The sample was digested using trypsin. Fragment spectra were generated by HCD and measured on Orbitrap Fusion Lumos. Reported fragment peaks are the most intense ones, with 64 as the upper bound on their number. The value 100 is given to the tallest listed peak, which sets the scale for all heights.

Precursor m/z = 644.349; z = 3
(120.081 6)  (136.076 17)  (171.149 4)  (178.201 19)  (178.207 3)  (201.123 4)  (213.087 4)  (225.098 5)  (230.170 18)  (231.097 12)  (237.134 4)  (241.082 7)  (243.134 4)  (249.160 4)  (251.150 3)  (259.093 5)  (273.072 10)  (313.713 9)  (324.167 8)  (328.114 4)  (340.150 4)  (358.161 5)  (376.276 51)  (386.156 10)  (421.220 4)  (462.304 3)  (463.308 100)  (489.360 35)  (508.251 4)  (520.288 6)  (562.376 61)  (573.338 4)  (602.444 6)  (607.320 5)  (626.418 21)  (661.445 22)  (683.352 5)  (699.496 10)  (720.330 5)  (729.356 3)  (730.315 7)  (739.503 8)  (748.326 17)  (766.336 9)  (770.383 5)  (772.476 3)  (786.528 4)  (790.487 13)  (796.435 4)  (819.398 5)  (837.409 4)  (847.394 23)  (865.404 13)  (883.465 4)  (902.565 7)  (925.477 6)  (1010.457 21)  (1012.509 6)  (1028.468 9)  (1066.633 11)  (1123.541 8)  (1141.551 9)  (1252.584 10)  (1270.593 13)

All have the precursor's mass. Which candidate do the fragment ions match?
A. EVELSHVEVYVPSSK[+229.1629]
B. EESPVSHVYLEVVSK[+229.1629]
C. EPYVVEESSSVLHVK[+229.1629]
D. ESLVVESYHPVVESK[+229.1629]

B, EESPVSHVYLEVVSK[+229.1629]. Matched b and y ions by option: 3 for A, 12 for B, 1 for C and 4 for D.

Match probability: 99%
What each peak is: y2+ at 463.308, y3+ at 562.376, y1+ at 376.276, b8-H2O+ at 847.394, y4+ at 661.445, b9-H2O+ at 1010.457, tag ion at 230.170, b7-H2O+ at 748.326, immonium Y at 136.076, b8+ at 865.404, b11+ at 1270.593, y5+ at 790.487, a2+ at 231.097, y7+ at 1066.633, b11-H2O+ at 1252.584, b10+ at 1141.551, b9+ at 1028.468, b7+ at 766.336, b10-H2O+ at 1123.541, int. VSH at 324.167, b2-H2O+ at 241.082, int. PVSHV at 520.288, b2+ at 259.093, int. SH at 225.098, int. PVSHVY at 683.352, b3-H2O+ at 328.114, int. LE at 243.134, int. PVSH at 421.220, a8+ at 837.409, int. HV at 237.134, y5-H2O+ at 772.476